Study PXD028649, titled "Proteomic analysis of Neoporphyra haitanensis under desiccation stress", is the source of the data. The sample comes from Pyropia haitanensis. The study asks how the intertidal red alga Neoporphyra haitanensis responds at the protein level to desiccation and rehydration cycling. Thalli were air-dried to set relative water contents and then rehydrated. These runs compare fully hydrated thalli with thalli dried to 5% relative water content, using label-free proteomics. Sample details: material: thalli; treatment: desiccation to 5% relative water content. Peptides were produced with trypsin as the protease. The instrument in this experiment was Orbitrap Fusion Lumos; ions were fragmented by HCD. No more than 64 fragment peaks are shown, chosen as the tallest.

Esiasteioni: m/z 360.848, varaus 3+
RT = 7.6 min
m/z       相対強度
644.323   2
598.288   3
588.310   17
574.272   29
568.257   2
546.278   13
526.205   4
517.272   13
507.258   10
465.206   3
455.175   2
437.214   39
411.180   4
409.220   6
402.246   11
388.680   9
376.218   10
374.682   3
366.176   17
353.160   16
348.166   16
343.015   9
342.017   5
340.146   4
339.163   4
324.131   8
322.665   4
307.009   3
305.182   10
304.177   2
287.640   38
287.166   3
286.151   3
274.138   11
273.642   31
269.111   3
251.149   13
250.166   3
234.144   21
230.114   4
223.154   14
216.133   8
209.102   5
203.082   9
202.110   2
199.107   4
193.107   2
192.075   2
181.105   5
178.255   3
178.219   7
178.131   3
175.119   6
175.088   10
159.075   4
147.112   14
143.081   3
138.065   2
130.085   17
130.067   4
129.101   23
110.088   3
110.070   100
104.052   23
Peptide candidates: {"HLDAHMAASK": "very high"}
Modifications: none
Intensity explained: 74%
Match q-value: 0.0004
Protein match: Uncharacterized protein (I4F81_011669, A0ACC3CG86)
Position in protein: 103-112
Residues whose order the peaks leave open: H1-L2
Fragment ions: 104.052 (Imm-M); 110.070 (Imm-H); 129.101 (y1-H2O); 130.085 (y1-NH3); 143.081 (internal AA); 147.112 (y1); 159.075 (internal AS); 175.088 (internal MA-CO); 203.082 (internal MA); 209.102 (internal AH); 216.133 (y2-H2O); 223.154 (a2); 230.114 (internal AAS); 234.144 (y2); 251.149 (b2); 287.640 (b5^2); 305.182 (y3); 322.665 (y6^2); 324.131 (internal DAH); 340.146 (internal AHM); 348.166 (b3-H2O); 353.160 (b6^2); 366.176 (b3); 376.218 (y4); 388.680 (b7^2); 409.220 (a4); 411.180 (internal AHMA); 437.214 (b4); 507.258 (y5); 546.278 (a5); 574.272 (b5); 644.323 (y6)